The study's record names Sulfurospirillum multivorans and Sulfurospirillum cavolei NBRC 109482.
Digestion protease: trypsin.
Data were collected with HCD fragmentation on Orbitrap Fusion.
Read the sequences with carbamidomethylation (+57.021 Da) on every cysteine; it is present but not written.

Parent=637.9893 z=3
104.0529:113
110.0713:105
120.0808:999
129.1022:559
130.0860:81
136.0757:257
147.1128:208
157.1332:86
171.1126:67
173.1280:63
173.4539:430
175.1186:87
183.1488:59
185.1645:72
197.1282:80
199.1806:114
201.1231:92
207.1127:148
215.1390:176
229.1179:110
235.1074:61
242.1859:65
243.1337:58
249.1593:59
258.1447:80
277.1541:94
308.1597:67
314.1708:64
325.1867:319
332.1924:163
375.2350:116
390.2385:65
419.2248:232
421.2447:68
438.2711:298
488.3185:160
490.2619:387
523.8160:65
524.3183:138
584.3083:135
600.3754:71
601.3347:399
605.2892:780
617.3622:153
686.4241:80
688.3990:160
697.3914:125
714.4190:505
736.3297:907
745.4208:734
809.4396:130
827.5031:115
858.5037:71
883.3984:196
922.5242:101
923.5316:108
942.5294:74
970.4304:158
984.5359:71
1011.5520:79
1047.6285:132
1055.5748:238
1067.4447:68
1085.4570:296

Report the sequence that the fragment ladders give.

At charge 3+, a precursor m/z of 637.9893 gives a neutral mass of 1910.946 Da.

y ions read from the C-terminal end; the starting point is water plus a proton (19.018):
y1 147.1128: +128.0950 = K
y3 332.1924: +185.0796 = maybe A + N, or G + Q; order not shown
y4 419.2248: +87.0324 = S
y5 490.2619: +71.0371 = A
y6 605.2892: +115.0273 = D
y7 736.3297: +131.0405 = M
y8 883.3984: +147.0687 = F
y9 970.4304: +87.0320 = S
y10 1085.4570: +115.0266 = D
Subtracting the last y ion from MH+: 826.50 = unidentified residues

b ions read from the N-terminal end; the starting point is a proton (1.007):
b? 325.1867: +324.1794 = unidentified residues
b? 438.2711: +113.0844 = L/I
b? 601.3347: +163.0636 = Y
b? 714.4190: +113.0843 = L/I
b? 827.5031: +113.0841 = L/I
b? 942.5294: +115.0263 = D

What the steps support is <gap 324.1794>LYLLDSFMDAS<gap 185.0796>K; they leave the rest open. L = Leu or Ile.

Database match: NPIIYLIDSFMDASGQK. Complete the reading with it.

324.1794 = NPI (calculated 324.180)
185.0796 = GQ (calculated 185.080)
Whole peptide: calculated 1910.945 Da, measured 1910.946.

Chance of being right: 0.99
Fragment matches: imm M 104.0529, imm F 120.0808, y1-H2O+ 129.1022, y1-NH3+ 130.0860, imm Y 136.0757, y1+ 147.1128, internal-ID-CO 201.1231, internal-SF-CO 207.1127, internal-ID 229.1179, internal-SF 235.1074, internal-IY-CO 249.1593, y2-NH3+ 258.1447, internal-IY 277.1541, b3-NH3+ 308.1597, b3+ 325.1867, y3+ 332.1924, internal-IIY 390.2385, y4+ 419.2248, b4-NH3+ 421.2447, b4+ 438.2711, y5+ 490.2619, b5-NH3+ 584.3083, internal-PIIYL 600.3754, b5+ 601.3347, y6+ 605.2892, a6+ 686.4241, b6-NH3+ 697.3914, b6+ 714.4190, y7+ 736.3297, b7+ 827.5031, y8+ 883.3984, b8+ 942.5294, y9+ 970.4304, b9-H2O+ 1011.5520, y10-H2O+ 1067.4447, y10+ 1085.4570